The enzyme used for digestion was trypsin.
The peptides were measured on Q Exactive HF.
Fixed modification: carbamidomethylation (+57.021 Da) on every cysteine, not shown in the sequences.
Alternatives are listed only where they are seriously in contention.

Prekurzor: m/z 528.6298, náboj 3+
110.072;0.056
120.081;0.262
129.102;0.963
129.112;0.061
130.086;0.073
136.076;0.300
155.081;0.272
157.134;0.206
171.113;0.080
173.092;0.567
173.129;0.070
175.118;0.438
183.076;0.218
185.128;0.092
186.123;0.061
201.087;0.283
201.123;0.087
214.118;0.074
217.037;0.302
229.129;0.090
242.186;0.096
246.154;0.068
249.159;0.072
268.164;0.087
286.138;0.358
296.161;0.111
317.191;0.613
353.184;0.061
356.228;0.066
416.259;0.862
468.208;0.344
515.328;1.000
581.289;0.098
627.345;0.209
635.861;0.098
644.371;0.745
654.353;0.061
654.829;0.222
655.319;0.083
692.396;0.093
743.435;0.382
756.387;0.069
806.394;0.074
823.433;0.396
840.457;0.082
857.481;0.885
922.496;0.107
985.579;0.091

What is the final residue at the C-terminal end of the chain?
R, arginine.

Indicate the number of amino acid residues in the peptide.
Length: 15 residues.

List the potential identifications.
1. EALGDLKNVEVVAAR - high

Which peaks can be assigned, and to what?
175.118 (y1+), 246.154 (y2+), 317.191 (y3+), 416.259 (y4+), 515.328 (y5+), 644.371 (y6+), 743.435 (y7+), 857.481 (y8+), 985.579 (y9+), 635.861 (y12++), 692.396 (y13++), 201.087 (b2+), 229.129 (y2-NH3+), 627.345 (y6-NH3+), 840.457 (y8-NH3+), 183.076 (b2-H2O+), 296.161 (b3-H2O+), 353.184 (b4-H2O+), 468.208 (b5-H2O+), 581.289 (b6-H2O+), 823.433 (b8-H2O+), 922.496 (b9-H2O+), 173.092 (a2+), 157.134 (int AL-CO), 171.113 (int LG), 185.128 (int AL), 186.123 (int NV-CO), 214.118 (int NV), 242.186 (int LK), 286.138 (int LGD), 356.228 (int LKN), 129.112 (R immonium)